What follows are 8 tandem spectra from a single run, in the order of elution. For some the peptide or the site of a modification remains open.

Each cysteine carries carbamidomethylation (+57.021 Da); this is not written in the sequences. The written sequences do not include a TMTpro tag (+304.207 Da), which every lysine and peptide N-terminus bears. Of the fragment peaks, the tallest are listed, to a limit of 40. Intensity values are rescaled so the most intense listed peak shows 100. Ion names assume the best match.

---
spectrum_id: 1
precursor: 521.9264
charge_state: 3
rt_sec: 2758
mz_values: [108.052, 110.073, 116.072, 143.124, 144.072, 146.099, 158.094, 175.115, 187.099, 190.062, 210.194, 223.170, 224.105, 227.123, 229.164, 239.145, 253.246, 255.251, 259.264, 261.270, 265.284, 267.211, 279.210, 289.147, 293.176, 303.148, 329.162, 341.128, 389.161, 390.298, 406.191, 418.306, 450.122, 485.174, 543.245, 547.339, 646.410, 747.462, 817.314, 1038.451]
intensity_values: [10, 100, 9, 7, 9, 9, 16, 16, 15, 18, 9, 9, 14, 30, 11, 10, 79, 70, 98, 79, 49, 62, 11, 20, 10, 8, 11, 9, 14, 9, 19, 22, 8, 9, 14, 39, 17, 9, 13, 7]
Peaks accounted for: 406.19 y3 +CAR | 543.25 y4 +H | 817.31 y6 +CN | 418.31 b1 +I | 547.34 b2 +E | 646.41 b3 +V | 747.46 b4 +T | 158.09 y1-NH3 | 389.16 y3-NH3 | 390.30 a1 | 110.07 imm H
Best match: IEVTCNHCAR
Posterior probability: 0.99
Competing matches: none
Chemical formula: C57[13C]7H107N19[15N]2O20S2
Observed mass: 1562.757 Da

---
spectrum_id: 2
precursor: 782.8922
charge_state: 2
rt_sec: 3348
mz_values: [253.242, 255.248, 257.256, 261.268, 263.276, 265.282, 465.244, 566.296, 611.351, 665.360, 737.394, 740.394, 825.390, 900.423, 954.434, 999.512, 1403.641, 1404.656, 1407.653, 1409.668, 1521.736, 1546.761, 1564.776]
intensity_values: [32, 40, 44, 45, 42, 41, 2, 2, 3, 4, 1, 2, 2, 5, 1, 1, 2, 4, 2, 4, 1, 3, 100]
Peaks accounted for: 611.35 y2 +CK | 740.39 y3 +E | 900.42 y4 +C | 465.24 b1 +C | 566.30 b2 +T | 665.36 b3 +V | 825.39 b4 +C | 954.43 b5 +E | 1564.78 precursor
Best match: CTVCECK
Posterior probability: 0.90
Competing matches: none
Chemical formula: C51[13C]14H111N13[15N]4O20S3
Taxon: Cricetulus griseus
Observed mass: 1563.770 Da

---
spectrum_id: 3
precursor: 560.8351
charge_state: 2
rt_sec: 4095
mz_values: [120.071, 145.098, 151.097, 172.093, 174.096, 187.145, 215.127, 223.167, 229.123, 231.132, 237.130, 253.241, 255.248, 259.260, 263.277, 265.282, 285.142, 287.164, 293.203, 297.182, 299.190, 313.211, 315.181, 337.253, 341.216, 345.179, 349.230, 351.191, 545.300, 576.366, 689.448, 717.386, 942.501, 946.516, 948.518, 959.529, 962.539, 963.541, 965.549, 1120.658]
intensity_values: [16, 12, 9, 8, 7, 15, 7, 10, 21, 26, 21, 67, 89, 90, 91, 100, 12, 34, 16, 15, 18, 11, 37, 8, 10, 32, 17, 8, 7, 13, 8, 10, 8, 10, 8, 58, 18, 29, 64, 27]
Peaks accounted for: 545.30 y5 | 717.39 y7 +AT | 576.37 b3 +VAT | 689.45 b4 +L | 1120.66 precursor
Best match: VATLAEGR
Posterior probability: 0.90
Competing matches: none
Chemical formula: C42[13C]7H86N12[15N]2O15
Observed mass: 1119.656 Da

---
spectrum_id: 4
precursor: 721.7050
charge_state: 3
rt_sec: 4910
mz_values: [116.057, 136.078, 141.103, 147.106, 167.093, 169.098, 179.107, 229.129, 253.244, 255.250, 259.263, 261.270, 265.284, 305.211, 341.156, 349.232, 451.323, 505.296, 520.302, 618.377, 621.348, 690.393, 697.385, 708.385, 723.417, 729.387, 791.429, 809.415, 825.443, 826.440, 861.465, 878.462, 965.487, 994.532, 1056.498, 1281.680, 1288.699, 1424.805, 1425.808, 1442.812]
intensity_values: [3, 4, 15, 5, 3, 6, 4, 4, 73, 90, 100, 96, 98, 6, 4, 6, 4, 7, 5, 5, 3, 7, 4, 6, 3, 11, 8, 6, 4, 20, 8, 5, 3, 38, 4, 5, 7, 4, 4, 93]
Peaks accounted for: 729.39 y7 | 826.44 y8 +P | 994.53 y10 +PA | 520.30 b2 +SQ | 621.35 b3 +T | 708.39 b4 +S | 1056.50 b7 +TSC | 229.13 y2-NH3 | 809.42 y8-NH3 | 791.43 b5-H2O | 878.46 b6-H2O | 305.21 tag ion
Best match: SQTSTSCLPAPPAESVAR
Posterior probability: 0.90
Competing matches: none
Chemical formula: C84[13C]7H152N24[15N]2O32S
Observed mass: 2162.093 Da
Probably mixed in: AEIQDMK, 2+, precursor 721.91. Ions: 505.30 b2 | 618.38 b3 | 697.39 y3 | 825.44 y4 | 861.47 b5

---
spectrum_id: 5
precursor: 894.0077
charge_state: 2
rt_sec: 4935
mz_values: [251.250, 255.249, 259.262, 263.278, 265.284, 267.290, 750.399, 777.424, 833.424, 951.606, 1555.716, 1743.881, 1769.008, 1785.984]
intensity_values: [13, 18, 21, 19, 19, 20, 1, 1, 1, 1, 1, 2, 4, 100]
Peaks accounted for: nothing assigned
Best match: SEVESASGLTAK
Posterior probability: 0.60
Competing matches: other [0.40]
Observed mass: 1786.001 Da

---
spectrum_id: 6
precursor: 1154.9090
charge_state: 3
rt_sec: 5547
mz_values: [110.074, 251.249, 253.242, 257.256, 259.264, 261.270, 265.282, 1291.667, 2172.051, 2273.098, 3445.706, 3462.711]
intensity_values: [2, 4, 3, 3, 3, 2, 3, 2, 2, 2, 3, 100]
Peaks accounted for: 1291.67 b9 | 2172.05 b17 | 2273.10 b18 +T | 3462.71 precursor | 110.07 imm H
Best match: APEPCHPVVPEPCPSNVTPEPCQQK
Posterior probability: 0.60
Competing matches: other [0.40]
Observed mass: 3461.705 Da

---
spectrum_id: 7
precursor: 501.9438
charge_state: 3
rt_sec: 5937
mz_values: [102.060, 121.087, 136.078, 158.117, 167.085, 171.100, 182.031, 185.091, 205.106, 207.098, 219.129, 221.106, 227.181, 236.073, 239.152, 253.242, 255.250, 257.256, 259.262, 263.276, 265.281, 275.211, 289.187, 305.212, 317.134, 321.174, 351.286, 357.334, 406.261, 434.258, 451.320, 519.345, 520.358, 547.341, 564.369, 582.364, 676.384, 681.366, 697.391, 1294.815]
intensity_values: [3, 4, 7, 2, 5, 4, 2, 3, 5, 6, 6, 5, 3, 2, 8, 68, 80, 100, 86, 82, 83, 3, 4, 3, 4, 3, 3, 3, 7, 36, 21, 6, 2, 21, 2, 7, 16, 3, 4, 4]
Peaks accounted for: 451.32 y1 +K | 582.36 y2 +M | 697.39 y3 +D | 434.26 b1 +E | 547.34 b2 +L | 676.38 b3 +E | 406.26 a1 | 519.35 a2 | 305.21 tag ion
Best match: ELEMDMK
Posterior probability: 0.90
Competing matches: none
Chemical formula: C52[13C]14H112N10[15N]4O20S2
Observed mass: 1502.810 Da

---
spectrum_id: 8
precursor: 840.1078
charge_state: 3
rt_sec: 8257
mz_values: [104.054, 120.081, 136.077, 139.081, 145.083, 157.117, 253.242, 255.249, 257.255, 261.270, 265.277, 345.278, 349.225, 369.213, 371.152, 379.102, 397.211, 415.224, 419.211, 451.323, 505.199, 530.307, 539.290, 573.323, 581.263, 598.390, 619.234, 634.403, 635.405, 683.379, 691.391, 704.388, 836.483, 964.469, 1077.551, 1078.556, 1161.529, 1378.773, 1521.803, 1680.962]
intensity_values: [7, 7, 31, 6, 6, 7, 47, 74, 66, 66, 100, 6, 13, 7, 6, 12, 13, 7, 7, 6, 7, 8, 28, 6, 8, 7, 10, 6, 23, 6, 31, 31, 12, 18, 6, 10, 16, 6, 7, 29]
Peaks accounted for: 451.32 y1 +K | 635.41 y3 +PS | 836.48 y5 +SN | 704.39 b4 | 964.47 b6 +ME | 1077.55 b7 +L | 104.05 imm M | 136.08 imm Y
Best match: DLGNMELIEEAYSNPSK
Posterior probability: 0.90
Competing matches: none
Chemical formula: C97[13C]14H178N22[15N]4O37S
Taxon: Cricetulus griseus
Observed mass: 2517.302 Da

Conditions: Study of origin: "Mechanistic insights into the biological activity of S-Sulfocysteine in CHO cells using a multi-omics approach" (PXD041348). Material from Cricetulus griseus was analysed. Sample details: run type: fraction series; strain: CHO-K1 GS; material: cells; extract: tryptic peptides, high pH reversed-phase fraction; fraction: fraction 2. The proteins were cleaved with trypsin. Mass spectrometer: timsTOF Pro.